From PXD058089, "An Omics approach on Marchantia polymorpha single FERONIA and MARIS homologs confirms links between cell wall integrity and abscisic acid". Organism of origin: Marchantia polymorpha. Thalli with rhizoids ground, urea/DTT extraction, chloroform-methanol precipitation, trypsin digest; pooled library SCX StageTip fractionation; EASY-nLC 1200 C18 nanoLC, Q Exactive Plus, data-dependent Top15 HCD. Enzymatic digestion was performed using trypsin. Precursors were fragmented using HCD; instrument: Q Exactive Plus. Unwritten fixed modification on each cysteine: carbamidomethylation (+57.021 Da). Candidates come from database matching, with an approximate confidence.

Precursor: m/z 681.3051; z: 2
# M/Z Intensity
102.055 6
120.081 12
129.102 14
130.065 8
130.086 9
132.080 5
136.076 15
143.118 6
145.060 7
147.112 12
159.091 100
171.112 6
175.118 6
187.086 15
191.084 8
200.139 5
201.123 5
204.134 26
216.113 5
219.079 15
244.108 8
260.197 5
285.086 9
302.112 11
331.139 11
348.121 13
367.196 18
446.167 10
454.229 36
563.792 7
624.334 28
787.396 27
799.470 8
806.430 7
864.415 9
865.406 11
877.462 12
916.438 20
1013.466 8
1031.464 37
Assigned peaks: y1 +K = 147.112 | y2 +G = 204.134 | y3 +Y = 367.196 | y4 +S = 454.229 | y6 +GI = 624.334 | y7 +Y = 787.396 | y8 +E = 916.438 | y9 +D = 1031.464 | b2 +SG = 145.060 | b3 +W = 331.139 | b4 +D = 446.167 | y1-H2O = 129.102 | y1-NH3 = 130.086 | internal GI-CO = 143.118 | internal GI = 171.112 | internal IS = 201.123 | internal GW-CO = 216.113 | internal GW = 244.108 | internal WD = 302.112 | imm(E) = 102.055 | imm(Y) = 136.076 | imm(W) = 159.091
Best candidate: SGWDEYGISYGK
Confidence: high, 99%
Could also be: nothing close
Modified residues: none
Calculated monoisotopic mass: 1360.5935 Da
Precursor mass error: +1.5 ppm
Explained intensity: 72%
Measured neutral mass: 1360.596 Da
Residues the ladder does not order: S1-G2, G7-I8